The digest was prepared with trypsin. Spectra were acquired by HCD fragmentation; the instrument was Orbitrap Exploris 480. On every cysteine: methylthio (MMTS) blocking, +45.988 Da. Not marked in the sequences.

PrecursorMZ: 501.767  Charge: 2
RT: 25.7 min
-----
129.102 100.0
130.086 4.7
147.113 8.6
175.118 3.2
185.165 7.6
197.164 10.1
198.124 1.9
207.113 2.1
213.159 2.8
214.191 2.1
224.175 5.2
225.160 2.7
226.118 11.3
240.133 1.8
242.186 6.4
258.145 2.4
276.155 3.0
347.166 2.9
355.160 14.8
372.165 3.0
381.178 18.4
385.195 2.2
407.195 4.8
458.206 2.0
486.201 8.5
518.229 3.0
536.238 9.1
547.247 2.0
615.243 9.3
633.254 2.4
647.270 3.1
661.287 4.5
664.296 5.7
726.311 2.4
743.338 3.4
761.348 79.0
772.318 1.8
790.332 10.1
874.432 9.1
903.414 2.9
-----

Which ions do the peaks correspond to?
147.113 y1 +K, 276.155 y2 +E, 407.195 y3 +M, 536.238 y4 +E, 664.296 y5 +Q, 761.348 y6 +P, 381.178 y6²⁺, 874.432 y7 +L, 242.186 b2 +KL, 129.102 y1-H2O, 130.086 y1-NH3, 258.145 y2-H2O, 518.229 y4-H2O, 647.270 y5-NH3, 743.338 y6-H2O, 224.175 b2-H2O, 225.160 b2-NH3, 214.191 a2, 198.124 int(PQ-CO), 226.118 int(PQ), 355.160 int(PQE), 486.201 int(PQEM), 615.243 int(PQEME)

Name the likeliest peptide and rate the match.
#1 KLPQEMEK	99%